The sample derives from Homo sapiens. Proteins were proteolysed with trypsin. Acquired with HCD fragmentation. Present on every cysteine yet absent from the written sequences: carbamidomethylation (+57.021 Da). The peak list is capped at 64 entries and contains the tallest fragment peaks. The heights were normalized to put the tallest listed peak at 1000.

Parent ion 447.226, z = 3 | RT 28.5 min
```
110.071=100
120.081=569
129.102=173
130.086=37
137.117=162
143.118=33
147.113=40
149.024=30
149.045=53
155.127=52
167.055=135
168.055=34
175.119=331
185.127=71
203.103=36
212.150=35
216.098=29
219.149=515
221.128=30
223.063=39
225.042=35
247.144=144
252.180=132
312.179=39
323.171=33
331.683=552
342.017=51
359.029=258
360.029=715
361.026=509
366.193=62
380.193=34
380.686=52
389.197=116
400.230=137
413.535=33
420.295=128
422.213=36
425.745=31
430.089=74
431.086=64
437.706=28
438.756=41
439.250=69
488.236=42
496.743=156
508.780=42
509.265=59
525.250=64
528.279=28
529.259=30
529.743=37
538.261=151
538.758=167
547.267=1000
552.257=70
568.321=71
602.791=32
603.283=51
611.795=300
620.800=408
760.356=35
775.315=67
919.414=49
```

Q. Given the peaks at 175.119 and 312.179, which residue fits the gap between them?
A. Subtraction gives 137.060, which matches the residue mass of histidine (H) (137.059).

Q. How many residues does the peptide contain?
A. Residues: 11.

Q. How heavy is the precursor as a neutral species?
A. A neutral mass of 1338.656 Da follows from (m/z − 1.00728) × 3.

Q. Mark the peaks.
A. 110.071 immonium H, 120.081 immonium F, 175.119 y1, 203.103 internal-TT, 216.098 internal-TN, 219.149 a2, 247.144 b2, 312.179 y2, 323.171 y5-NH3²⁺, 331.683 y5²⁺, 380.686 y6-NH3²⁺, 389.197 y6²⁺, 437.706 b8-NH3²⁺, 496.743 y8²⁺, 538.261 y9-H2O²⁺, 538.758 y9-NH3²⁺, 547.267 y9²⁺, 611.795 y10-H2O²⁺, 620.800 y10²⁺, 760.356 y6-NH3

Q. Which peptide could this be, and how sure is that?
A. VFTTNN[+0.9840]GRHHR
Match confidence: 99%